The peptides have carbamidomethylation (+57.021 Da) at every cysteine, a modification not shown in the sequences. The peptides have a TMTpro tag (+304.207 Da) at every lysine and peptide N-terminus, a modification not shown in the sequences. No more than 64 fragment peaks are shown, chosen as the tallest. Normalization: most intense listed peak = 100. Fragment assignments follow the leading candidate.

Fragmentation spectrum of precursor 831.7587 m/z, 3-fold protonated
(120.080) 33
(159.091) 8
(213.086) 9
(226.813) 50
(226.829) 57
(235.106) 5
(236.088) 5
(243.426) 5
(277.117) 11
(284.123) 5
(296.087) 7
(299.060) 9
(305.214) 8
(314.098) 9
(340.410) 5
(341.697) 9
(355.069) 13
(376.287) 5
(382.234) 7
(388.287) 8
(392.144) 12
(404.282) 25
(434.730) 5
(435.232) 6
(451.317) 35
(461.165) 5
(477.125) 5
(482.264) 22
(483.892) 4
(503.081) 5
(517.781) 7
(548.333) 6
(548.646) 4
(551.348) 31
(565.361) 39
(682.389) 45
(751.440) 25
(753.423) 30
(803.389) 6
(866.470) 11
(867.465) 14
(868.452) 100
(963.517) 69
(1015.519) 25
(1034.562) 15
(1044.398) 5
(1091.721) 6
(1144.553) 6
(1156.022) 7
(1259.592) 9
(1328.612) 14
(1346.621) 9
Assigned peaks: 451.32 is y1 +K, 565.36 is y2 +N, 751.44 is y3 +W, 866.47 is y4 +D, 963.52 is y5 +P, 482.26 is y5 2+, 1034.56 is y6 +A, 517.78 is y6 2+, 404.28 is b1 +V, 551.35 is b2 +F, 682.39 is b3 +M, 753.42 is b4 +A, 868.45 is b5 +D, 1015.52 is b6 +F, 1144.55 is b7 +E, 1259.59 is b8 +D, 1346.62 is b9 +S, 548.33 is y2-NH3, 1328.61 is b9-H2O, 376.29 is a1, 213.09 is internal PD, 277.12 is internal FE, 284.12 is internal APD, 392.14 is internal DFE, 120.08 is imm(F), 159.09 is imm(W), 305.21 is tag ion
Rank 1: VFMADFEDSLAPDWNK - 99%
Molecular formula: C102[13C]14H171N21[15N]4O33S
Precursor mass error: -0.0 ppm
Cleavages seen: 15 of 15
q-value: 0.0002
Observed mass: 2492.254 Da
Residues the ladder does not order: none

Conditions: The proteins were cleaved with trypsin. The data come from Orbitrap Fusion Lumos.